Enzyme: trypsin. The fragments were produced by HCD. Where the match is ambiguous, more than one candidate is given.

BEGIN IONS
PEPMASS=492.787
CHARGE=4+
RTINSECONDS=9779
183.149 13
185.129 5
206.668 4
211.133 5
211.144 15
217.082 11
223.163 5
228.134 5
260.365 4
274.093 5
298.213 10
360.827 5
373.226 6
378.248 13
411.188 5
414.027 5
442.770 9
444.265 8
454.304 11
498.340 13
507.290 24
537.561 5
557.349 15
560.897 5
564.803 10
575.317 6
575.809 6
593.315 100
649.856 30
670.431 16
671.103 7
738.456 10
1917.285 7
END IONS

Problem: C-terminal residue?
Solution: Arginine, symbol R.

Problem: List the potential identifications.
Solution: MKLIALIGDEETRPLIR (almost certain)

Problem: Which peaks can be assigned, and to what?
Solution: internal-PL-CO (183.149), internal-IA (185.129), internal-PL (211.144), internal-LIA (298.213), b3 (373.226), y6^2 (378.248), y7^2 (442.770), y4 (498.340), y8^2 (507.290), b5 (557.349), y9^2 (564.803), y10^2 (593.315), y11^2 (649.856), b6 (670.431), y6-NH3 (738.456)

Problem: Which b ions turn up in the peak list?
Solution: b3, b5 and b6.

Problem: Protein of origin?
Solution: Uncharacterized protein (CT2046, Q8KAV5), residues 1 to 17.

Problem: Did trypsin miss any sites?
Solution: Yes; the enzyme missed 1, after K2.

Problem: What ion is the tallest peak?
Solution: The identity of the m/z 593.315 peak is y10^2: the last 10 residues (GDEETRPLIR), charge 2+.